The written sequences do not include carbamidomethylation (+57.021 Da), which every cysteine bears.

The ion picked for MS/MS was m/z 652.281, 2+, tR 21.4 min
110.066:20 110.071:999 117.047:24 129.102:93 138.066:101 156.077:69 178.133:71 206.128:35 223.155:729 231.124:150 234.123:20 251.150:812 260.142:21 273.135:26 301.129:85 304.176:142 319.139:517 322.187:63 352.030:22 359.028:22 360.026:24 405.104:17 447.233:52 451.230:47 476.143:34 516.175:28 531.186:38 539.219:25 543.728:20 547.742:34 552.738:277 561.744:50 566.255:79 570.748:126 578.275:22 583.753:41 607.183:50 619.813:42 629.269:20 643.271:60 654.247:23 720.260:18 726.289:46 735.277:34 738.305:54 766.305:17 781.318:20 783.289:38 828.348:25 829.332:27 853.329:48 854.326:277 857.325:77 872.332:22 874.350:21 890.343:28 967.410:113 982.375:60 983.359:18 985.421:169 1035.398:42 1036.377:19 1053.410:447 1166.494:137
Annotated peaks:
- 319.139: y2 +HY
- 447.233: y3 +K
- 578.275: y4 +M
- 738.305: y5 +C
- 853.329: y6 +D
- 982.375: y7 +E
- 1053.410: y8 +A
- 1166.494: y9 +L
- 583.753: y9(2+)
- 251.150: b2 +HL
- 322.187: b3 +A
- 451.230: b4 +E
- 566.255: b5 +D
- 726.289: b6 +C
- 857.325: b7 +M
- 985.421: b8 +K
- 561.744: b9(2+) +H
- 301.129: y2-H2O
- 1035.398: y8-H2O
- 1036.377: y8-NH3
- 304.176: b3-H2O
- 967.410: b8-H2O
- 552.738: b9-H2O(2+)
- 223.155: a2
- 829.332: a7
- 643.271: parent-H2O(2+)
- 260.142: int MK
- 405.104: int EDC
- 476.143: int AEDC
- 110.071: imm H
Assignment: HLAEDCMKHY, 99%
Elemental formula: C55H82N16O17S2
Theoretical neutral mass: 1302.5485 Da
Share of listed intensity explained: 77%
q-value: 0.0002
Source protein: Syntaxin-binding protein 1 (STXBP1, P61764)
Position in protein: 349-358

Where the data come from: Sample from Homo sapiens. Digested with chymotrypsin. Instrument = Q Exactive Plus; fragmentation = HCD.